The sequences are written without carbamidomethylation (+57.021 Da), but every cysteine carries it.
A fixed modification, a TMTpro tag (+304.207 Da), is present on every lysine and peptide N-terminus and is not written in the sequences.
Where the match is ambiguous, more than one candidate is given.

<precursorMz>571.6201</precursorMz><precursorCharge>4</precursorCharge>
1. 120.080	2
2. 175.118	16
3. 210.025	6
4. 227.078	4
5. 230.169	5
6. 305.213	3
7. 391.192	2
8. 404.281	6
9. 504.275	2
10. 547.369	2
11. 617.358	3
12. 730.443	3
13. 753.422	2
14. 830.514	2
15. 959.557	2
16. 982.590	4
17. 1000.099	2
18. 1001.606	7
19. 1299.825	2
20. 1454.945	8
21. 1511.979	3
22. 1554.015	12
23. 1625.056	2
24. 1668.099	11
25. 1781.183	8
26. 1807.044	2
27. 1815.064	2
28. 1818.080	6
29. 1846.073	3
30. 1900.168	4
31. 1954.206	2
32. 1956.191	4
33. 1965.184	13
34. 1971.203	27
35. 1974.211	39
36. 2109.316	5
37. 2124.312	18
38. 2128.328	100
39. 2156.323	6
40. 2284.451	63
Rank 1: KKGVEVLLLTDR
Confidence: 0.90
Theoretical neutral mass: 2282.4507 Da
Error: +0.2 ppm
Intensity explained: 12%
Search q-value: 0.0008
Neutral mass: 2282.451 Da
Order not fixed by the main ion series: K1-E5, T10-D11
Ions assigned: y1 (175.118); b6 (1554.015); b5 (1454.945); y5 (617.358); cleaved tag (305.213); y6 (730.443); y3 (391.192); y4 (504.275)

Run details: Digestion was done with trypsin. MS/MS acquired on Orbitrap Exploris 480. Fragments with a clear isotope pattern were recalculated as singly charged ions.